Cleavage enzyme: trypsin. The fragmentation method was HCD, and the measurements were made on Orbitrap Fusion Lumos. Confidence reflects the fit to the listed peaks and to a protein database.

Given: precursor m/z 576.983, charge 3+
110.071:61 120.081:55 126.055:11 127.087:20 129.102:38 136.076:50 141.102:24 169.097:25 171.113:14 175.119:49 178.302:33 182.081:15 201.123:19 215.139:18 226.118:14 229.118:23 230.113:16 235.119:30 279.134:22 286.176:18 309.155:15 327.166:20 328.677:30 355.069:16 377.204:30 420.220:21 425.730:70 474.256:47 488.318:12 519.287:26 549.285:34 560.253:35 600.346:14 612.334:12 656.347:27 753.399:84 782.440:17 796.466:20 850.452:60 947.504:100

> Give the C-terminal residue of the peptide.
Arginine (R).

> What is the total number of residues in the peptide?
Peptide length = 17 residues.

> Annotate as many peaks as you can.
175.119 is y1; 420.220 is y4; 519.287 is y5; 656.347 is y6; 328.677 is y6 2+; 753.399 is y7; 377.204 is y7 2+; 850.452 is y8; 425.730 is y8 2+; 947.504 is y9; 474.256 is y9 2+; 169.097 is b2; 612.334 is b6; 782.440 is b8; 141.102 is a2; 171.113 is int. AV; 201.123 is int. VT; 215.139 is int. TL; 230.113 is int. TQ; 235.119 is int. PH; 286.176 is int. TLA; 309.155 is int. PTQ-H2O; 327.166 is int. PTQ; 110.071 is imm. H

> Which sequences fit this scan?
APTQTLAVPPPHVTSGR
Match probability: 99%

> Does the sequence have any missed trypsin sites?
Missed cleavages: none.

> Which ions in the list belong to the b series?
b2, b6 and b8.

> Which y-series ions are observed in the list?
y1, y4, y5, y6, y7, y8 and y9.